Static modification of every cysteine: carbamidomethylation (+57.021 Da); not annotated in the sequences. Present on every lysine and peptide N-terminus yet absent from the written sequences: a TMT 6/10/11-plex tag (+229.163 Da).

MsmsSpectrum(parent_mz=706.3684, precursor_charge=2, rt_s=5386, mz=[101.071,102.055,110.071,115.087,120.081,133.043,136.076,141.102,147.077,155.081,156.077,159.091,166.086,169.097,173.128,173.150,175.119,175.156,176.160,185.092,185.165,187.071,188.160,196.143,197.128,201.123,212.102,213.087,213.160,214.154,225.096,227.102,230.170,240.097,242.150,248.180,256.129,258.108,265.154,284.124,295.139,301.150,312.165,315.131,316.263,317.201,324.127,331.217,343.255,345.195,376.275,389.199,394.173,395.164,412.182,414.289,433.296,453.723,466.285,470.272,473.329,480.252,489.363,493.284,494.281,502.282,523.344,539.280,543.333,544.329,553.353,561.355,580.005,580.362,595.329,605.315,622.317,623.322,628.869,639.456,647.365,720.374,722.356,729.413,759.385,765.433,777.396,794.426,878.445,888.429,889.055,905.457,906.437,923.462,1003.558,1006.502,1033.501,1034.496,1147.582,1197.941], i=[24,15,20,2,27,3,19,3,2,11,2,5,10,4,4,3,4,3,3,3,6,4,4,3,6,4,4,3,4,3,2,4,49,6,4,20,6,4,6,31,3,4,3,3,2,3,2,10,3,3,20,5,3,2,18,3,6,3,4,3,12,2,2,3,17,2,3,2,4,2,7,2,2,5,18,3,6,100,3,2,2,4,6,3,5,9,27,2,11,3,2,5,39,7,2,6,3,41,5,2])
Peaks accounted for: 101.07 imm Q; 102.06 imm E; 120.08 imm F; 136.08 imm Y; 155.08 PG internal; 166.09 y1; 185.17 IV-CO internal; 187.07 GE internal; 213.16 IV internal; 214.15 QI-CO internal; 227.10 EP internal; 230.17 intact tag; 240.10 EQ-H2O internal; 242.15 QI internal; 258.11 EQ internal; 265.15 y2; 284.12 EPG internal; 315.13 GEQ internal; 331.22 b1; 412.18 PGEQ internal; 466.29 a2; 494.28 b2; 595.33 a3; 605.32 b3-H2O; 623.32 b3; 720.37 b4; 759.39 b5-H2O; 777.40 b5; 878.45 a6; 888.43 b6-H2O; 906.44 b6; 1006.50 a7; 1034.50 b7; 1147.58 b8
Possible identities:
1. TYEPGEQIVF (0.99)
Monoisotopic mass: 1410.7234 Da | Precursor error: -0.8 ppm | Bond coverage: 9 of 9 | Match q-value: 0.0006 | Source protein: Beta-2-glycoprotein 1 (APOH, P17690) | Species: Bos taurus | Neutral mass: 1410.722 Da

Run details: The sample material stems from Bos taurus. Digestion was done with trypsin. What were the spectra measured on? Q Exactive Plus.